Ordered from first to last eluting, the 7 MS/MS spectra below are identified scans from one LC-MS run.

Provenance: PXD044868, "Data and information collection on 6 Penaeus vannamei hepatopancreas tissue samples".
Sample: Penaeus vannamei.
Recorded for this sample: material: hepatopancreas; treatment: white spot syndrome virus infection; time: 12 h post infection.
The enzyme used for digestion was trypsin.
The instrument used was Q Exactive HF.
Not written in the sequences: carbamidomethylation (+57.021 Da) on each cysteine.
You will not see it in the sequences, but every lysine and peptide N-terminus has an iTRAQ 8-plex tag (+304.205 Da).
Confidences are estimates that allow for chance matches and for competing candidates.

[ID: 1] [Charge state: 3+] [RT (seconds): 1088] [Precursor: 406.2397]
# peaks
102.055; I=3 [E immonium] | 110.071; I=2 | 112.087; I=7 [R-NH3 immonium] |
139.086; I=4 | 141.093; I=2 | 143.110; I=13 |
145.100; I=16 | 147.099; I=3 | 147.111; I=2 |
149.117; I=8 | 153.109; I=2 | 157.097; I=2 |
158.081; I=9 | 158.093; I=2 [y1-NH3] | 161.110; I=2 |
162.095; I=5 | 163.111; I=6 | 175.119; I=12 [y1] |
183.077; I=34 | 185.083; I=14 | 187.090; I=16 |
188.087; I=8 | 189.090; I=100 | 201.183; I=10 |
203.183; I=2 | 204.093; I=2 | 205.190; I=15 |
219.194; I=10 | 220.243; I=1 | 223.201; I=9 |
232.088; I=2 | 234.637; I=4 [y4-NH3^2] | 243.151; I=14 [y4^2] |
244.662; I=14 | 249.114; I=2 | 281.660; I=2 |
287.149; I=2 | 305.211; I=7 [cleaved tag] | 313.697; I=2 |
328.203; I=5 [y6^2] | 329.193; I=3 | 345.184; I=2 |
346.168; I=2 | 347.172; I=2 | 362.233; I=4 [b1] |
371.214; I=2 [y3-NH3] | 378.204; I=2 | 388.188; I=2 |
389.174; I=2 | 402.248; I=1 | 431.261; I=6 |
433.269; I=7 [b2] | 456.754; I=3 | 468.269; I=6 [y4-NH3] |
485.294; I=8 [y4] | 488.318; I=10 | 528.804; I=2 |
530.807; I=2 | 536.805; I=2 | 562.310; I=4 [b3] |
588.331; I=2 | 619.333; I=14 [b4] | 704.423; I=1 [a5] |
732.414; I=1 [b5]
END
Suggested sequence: GAEGLPGRR (confidence 0.99)
Elemental formula: C44[13C]7H89N18[15N]O15; Monoisotopic mass: 1215.6991 Da; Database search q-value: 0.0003; Protein: Thrombospondin-like N-terminal domain-containing protein (C7M84_002019, A0A3R7MDX3); Protein's organism: Penaeus vannamei

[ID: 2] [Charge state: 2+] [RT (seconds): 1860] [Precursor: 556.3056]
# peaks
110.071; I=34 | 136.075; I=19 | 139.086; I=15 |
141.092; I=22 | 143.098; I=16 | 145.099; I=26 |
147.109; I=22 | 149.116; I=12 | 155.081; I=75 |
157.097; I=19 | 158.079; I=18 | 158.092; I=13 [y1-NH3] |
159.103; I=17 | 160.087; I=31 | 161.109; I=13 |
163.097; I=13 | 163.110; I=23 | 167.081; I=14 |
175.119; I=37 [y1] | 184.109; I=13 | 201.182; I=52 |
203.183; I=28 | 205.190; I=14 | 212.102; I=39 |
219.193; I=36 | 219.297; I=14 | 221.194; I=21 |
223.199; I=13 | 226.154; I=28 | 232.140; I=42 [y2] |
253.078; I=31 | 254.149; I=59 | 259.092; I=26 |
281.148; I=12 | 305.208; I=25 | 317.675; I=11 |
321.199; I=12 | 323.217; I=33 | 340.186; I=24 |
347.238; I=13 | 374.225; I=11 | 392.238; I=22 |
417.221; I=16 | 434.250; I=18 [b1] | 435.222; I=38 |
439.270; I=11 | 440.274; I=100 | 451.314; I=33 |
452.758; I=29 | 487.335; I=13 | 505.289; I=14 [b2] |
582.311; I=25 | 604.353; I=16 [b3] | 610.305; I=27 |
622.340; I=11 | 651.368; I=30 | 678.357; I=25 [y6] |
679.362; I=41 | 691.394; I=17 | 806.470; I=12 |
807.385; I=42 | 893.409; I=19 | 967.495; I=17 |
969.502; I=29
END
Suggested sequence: EAVFEGR (confidence 0.90)
Elemental formula: C42[13C]7H78N13[15N]O15; Monoisotopic mass: 1110.5976 Da; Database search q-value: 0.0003

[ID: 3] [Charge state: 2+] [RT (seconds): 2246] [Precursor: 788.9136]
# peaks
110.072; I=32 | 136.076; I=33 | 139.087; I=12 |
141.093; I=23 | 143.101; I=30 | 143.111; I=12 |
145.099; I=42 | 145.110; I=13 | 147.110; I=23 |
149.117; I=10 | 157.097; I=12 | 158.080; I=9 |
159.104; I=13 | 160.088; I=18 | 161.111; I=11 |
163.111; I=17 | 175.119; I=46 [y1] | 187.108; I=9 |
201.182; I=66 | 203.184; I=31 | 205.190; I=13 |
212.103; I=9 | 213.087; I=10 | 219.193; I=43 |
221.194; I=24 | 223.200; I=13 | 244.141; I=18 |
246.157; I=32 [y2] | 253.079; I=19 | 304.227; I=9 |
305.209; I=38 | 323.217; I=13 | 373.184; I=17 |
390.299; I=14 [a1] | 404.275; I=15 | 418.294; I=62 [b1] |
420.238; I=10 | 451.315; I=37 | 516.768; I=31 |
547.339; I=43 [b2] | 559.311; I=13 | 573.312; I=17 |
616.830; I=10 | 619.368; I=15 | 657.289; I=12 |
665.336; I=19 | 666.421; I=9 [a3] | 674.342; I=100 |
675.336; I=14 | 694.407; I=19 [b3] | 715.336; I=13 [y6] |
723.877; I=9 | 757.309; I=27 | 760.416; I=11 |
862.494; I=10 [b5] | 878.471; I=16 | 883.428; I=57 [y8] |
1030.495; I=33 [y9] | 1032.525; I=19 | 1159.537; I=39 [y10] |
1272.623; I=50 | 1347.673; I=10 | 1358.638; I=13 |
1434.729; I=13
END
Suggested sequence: IEFPAPNEEAR (confidence 0.99)
Elemental formula: C63[13C]7H109N18[15N]O22; Monoisotopic mass: 1575.8200 Da; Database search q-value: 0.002; Protein: AAA+ ATPase domain-containing protein (C7M84_003186, A0A3R7MCD0); Protein's organism: Penaeus vannamei

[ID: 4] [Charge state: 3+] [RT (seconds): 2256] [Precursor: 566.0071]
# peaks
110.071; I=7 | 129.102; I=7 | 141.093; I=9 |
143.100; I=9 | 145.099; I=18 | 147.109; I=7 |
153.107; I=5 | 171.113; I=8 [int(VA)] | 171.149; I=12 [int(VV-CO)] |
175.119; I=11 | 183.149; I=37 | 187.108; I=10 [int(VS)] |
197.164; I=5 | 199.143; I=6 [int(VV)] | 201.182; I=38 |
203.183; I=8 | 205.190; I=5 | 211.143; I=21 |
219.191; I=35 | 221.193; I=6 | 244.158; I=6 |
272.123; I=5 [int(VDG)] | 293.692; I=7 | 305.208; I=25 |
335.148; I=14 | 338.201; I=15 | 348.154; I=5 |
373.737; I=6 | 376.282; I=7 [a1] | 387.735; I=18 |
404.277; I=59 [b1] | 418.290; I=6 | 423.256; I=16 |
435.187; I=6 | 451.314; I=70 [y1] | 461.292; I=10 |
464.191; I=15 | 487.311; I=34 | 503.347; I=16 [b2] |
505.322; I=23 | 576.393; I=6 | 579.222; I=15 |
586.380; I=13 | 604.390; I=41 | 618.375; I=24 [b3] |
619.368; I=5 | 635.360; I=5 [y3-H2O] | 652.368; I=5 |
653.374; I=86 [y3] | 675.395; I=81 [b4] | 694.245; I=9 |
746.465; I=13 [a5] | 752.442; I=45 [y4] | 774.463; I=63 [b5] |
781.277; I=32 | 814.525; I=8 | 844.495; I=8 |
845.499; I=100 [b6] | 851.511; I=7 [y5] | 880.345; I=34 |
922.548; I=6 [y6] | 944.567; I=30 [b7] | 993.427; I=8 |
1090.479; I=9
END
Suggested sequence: VVDGVAVVSDK (confidence 0.99)
Elemental formula: C61[13C]14H130N18[15N]2O23; Monoisotopic mass: 1695.0028 Da; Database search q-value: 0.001; Protein: Sodium/glucose cotransporter 4 (C7M84_022026, A0A423UBD4); Protein's organism: Penaeus vannamei
Further peaks fit a co-eluting peptide: VTVPIVSDDECR/3 at m/z 565.29, with y1 175.119, y2 335.148, y3 464.191, b3 604.390, y5 694.245, y6 781.277, b5 814.525, y7 880.345, y8 993.427, y9 1090.479

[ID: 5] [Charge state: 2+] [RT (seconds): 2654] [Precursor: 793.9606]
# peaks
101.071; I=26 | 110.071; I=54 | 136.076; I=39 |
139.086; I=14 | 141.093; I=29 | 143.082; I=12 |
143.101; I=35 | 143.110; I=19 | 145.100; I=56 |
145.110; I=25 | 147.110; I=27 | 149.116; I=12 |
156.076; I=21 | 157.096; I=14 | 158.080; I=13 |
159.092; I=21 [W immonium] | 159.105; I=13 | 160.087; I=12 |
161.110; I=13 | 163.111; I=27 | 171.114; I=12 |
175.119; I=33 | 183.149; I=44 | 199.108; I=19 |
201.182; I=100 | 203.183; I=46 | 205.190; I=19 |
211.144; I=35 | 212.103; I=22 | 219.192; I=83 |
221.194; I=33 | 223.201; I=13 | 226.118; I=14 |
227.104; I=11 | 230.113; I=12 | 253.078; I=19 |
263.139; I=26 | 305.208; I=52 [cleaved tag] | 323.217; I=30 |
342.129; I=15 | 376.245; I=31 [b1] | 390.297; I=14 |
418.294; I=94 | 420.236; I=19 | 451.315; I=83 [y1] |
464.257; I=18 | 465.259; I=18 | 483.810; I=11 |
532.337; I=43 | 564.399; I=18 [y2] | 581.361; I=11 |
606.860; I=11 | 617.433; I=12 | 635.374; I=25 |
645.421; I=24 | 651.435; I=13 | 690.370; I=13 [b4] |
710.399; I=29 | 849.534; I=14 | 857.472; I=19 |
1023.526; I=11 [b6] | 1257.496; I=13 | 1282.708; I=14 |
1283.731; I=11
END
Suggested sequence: AAENWFIK (confidence 0.90)
Elemental formula: C61[13C]14H115N17[15N]2O18; Monoisotopic mass: 1585.9078 Da; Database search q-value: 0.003; Protein: NADH dehydrogenase [ubiquinone] 1 beta subcomplex subunit 10 (C7M84_022334, A0A3R7MJN5); Protein's organism: Penaeus vannamei

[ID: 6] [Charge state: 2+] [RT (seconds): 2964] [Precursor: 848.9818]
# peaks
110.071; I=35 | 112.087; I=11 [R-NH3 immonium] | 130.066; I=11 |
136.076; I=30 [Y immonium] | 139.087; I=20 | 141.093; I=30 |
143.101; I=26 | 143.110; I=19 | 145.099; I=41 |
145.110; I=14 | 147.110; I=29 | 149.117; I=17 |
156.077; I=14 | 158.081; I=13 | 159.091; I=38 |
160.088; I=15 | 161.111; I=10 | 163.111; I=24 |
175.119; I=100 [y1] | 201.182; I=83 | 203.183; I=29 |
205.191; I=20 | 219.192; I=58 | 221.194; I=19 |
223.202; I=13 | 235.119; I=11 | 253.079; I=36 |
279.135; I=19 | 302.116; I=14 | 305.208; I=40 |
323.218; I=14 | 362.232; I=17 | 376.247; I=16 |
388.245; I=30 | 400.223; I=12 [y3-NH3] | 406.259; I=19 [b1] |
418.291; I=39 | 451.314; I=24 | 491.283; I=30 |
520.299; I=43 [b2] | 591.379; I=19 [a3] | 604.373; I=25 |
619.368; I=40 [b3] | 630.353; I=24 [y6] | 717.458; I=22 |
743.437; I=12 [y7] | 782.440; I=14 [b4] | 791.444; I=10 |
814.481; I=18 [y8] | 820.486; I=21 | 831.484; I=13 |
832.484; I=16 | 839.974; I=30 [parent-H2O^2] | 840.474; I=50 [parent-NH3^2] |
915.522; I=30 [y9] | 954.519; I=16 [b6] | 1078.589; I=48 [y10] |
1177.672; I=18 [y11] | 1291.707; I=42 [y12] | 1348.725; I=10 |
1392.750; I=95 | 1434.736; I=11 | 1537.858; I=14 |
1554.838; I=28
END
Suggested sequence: TNVYTAIGGVLER (confidence 0.99)
Elemental formula: C68[13C]7H125N20[15N]O23; Monoisotopic mass: 1695.9462 Da; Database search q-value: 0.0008; Protein: DUF7802 domain-containing protein (C7M84_011949, A0A423T0L7); Protein's organism: Penaeus vannamei

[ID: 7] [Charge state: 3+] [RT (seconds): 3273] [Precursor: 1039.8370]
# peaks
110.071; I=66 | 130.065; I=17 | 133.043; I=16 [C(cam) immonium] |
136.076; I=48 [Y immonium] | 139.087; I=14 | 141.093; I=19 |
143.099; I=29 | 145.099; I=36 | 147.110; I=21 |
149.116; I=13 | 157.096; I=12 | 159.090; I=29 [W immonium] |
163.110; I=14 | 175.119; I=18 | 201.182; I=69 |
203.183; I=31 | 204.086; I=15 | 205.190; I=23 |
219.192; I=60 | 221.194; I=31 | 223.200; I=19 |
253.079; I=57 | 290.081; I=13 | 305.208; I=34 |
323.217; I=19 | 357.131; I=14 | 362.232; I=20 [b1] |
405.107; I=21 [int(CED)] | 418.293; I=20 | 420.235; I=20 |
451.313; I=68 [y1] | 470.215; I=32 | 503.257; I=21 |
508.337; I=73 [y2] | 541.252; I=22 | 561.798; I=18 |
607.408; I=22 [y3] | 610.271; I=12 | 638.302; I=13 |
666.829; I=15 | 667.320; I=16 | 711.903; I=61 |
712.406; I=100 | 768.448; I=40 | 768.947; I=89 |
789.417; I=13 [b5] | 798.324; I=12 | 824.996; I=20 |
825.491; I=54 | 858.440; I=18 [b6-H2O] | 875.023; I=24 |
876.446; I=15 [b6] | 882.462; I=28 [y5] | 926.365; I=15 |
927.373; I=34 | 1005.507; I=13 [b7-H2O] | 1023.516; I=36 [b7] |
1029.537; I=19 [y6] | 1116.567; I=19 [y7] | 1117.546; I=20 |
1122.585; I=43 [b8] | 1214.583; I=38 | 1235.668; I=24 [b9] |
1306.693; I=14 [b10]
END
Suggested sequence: GPGSWSFVLAGYCEDASFCDVGK (confidence 0.99)
Elemental formula: C125[13C]14H205N33[15N]2O42S2; Monoisotopic mass: 3116.4833 Da; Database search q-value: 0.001; Protein: Uncharacterized protein (C7M84_002121, A0A423TRU5); Protein's organism: Penaeus vannamei